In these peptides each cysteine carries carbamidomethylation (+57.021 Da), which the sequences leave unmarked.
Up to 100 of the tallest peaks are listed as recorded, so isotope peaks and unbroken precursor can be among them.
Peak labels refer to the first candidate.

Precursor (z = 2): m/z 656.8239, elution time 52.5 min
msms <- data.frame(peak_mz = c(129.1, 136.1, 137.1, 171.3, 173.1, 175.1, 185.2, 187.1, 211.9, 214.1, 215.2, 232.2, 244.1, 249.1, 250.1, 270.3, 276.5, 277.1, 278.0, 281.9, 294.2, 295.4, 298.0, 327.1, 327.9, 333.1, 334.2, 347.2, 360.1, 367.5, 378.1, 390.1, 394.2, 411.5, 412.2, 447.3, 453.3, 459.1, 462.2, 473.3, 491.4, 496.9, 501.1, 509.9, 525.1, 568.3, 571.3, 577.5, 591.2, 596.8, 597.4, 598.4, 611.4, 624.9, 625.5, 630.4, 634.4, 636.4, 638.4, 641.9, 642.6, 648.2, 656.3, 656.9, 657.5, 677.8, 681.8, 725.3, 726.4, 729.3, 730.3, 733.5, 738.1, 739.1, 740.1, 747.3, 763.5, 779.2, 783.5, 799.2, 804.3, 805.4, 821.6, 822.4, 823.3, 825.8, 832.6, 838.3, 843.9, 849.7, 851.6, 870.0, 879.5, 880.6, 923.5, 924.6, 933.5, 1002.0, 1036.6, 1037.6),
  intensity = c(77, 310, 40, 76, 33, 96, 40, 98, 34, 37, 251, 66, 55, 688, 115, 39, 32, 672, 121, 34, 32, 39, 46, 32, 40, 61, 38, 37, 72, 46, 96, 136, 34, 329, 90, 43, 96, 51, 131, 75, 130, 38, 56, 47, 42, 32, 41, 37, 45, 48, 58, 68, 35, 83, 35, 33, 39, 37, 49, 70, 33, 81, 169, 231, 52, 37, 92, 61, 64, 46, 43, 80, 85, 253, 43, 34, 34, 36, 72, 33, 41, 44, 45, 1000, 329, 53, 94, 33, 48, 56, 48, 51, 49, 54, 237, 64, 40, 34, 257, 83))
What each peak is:
| m/z | ion |
|---|---|
| 175.1 | y1+ |
| 347.2 | y3+ |
| 638.4 | y5+ |
| 725.3 | y6+ |
| 822.4 | y7+ |
| 411.5 | y7++ |
| 923.5 | y8+ |
| 462.2 | y8++ |
| 1036.6 | y9+ |
| 277.1 | b2+ |
| 390.1 | b3+ |
| 491.4 | b4+ |
| 805.4 | y7-NH3+ |
| 453.3 | y8-H2O++ |
| 473.3 | b4-H2O+ |
| 249.1 | a2+ |
| 648.2 | prec-H2O++ |
| 136.1 | Y immonium |
| 823.3 | y7+ iso1 |
| 924.6 | y8+ iso1 |
| 1037.6 | y9+ iso1 |
Proposed peptide: LYLTPSCMTAR, 99%
Mods: only the fixed ones
Elemental formula: C56H93N15O17S2
Calculated monoisotopic mass: 1311.6315 Da
Precursor mass error: +1.3 ppm
Intensity explained: 51%
Order taken from the database: L1-Y2, C7-M8, T9-A10

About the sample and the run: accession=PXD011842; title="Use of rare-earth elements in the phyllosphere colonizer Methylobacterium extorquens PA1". Taxon: Methylorubrum extorquens PA1. Proteins were proteolysed with trypsin. The instrument was Orbitrap Fusion, and the fragmentation method was HCD. MS2 resolution: low (0.5 m/z tolerance).